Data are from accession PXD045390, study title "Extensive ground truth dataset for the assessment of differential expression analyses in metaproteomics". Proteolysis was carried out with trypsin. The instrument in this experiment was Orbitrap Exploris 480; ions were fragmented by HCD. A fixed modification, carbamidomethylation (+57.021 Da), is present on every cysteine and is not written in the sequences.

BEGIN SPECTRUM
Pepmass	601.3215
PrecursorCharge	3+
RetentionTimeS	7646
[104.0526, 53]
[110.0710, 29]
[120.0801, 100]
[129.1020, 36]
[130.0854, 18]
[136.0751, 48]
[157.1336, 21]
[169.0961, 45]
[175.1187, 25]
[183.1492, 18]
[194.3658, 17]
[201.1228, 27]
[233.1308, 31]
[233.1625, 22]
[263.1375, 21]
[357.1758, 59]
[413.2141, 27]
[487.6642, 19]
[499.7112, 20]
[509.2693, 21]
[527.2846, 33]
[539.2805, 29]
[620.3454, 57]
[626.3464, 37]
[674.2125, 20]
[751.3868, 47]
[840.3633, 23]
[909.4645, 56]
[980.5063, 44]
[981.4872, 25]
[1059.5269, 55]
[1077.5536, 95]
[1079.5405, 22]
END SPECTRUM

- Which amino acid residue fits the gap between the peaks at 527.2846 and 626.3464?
  Gap 99.0618: valine (V), residue mass 99.0684.

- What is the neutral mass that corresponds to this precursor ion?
  (m/z − 1.00728) × 3 = 1800.943 Da.

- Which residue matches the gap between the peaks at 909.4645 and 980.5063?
  The interval measures 71.0418 and matches alanine (A), residue mass 71.0371.

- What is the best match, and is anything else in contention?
  N(+0.98)GIALGVVPAGTMNLFAR [strong, 95%]

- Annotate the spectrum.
  104.0526 Imm-M, 120.0801 Imm-F, 169.0961 int PA, 175.1187 y1, 357.1758 b4, 509.2693 b6-18, 527.2846 b6, 539.2805 y10^2, 620.3454 y5, 626.3464 b7, 751.3868 y6, 909.4645 y8, 980.5063 y9, 1059.5269 y10-18, 1077.5536 y10